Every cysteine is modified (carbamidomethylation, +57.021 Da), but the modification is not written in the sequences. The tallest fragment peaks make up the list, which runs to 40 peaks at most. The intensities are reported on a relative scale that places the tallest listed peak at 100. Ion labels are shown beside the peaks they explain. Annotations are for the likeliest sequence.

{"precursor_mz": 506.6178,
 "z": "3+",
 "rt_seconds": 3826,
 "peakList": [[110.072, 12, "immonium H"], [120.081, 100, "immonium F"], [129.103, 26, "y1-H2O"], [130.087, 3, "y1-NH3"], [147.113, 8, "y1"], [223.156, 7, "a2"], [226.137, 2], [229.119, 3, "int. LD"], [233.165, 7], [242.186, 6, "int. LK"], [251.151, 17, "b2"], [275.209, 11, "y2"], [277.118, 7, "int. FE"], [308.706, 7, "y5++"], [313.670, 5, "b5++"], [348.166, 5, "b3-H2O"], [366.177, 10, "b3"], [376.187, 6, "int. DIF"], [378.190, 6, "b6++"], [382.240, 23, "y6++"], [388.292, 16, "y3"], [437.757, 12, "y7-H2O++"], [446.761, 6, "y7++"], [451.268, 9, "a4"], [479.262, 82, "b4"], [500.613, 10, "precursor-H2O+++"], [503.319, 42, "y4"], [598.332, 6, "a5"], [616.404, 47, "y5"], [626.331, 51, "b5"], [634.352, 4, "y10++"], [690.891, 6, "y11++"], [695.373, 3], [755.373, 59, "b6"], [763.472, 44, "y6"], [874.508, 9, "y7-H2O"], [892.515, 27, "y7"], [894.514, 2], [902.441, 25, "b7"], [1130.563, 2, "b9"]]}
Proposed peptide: HLDIFEFLDLKK
Confidence in the match: 99%
Mods: none
Monoisotopic mass: 1516.8290 Da
From protein: Ribonucleoside-diphosphate reductase large subunit (RRM1, P23921)
Location: 305-316
Protein's organism: Homo sapiens

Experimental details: Taxon: Homo sapiens. Fragmentation = HCD.